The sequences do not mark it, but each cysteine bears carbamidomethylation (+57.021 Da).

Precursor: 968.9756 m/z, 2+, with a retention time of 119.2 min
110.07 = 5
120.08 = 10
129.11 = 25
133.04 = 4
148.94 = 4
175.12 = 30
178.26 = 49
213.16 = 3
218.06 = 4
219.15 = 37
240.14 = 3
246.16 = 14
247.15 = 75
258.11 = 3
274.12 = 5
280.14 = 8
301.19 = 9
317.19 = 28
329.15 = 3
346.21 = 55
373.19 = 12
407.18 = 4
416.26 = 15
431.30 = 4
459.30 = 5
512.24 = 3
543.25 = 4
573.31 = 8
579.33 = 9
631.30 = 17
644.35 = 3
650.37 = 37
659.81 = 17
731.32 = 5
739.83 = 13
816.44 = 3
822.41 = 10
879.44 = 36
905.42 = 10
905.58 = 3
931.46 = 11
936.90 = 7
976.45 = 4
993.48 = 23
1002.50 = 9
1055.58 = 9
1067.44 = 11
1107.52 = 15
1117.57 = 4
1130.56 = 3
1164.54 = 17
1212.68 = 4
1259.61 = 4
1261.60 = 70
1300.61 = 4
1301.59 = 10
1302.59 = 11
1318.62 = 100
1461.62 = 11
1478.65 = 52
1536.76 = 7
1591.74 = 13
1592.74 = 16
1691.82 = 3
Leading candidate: FVVLCGPGNNGGDAYVAAR
How sure: fair, 75%
Other contenders: FVVICGPGNNGGDAYVAAR (speculative, 25%)
Peaks accounted for, taking the likeliest candidate: 175.12: y1, 246.16: y2, 317.19: y3, 416.26: y4, 579.33: y5, 650.37: y6, 822.41: y8, 879.44: y9, 993.48: y10, 1107.52: y11, 1164.54: y12, 1261.60: y13, 631.30: y13^2, 1318.62: y14, 659.81: y14^2, 1478.65: y15, 739.83: y15^2, 1591.74: y16, 247.15: b2, 346.21: b3, 459.30: b4, 976.45: y10-NH3, 1300.61: y14-H2O, 1301.59: y14-NH3, 1461.62: y15-NH3, 731.32: y15-NH3^2, 219.15: a2, 431.30: a4, 213.16: internal VL, 218.06: internal CG, 274.12: internal LC, 373.19: internal VLC, 120.08: imm. F, 133.04: imm. C(cam), 1302.59: y14-NH3 iso1, 1592.74: y16 iso1

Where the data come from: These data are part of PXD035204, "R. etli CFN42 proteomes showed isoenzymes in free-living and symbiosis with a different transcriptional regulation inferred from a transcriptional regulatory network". Material from Rhizobium etli CFN 42 was analysed. The proteins had been digested by trypsin. Spectra were recorded on LTQ using HCD fragmentation.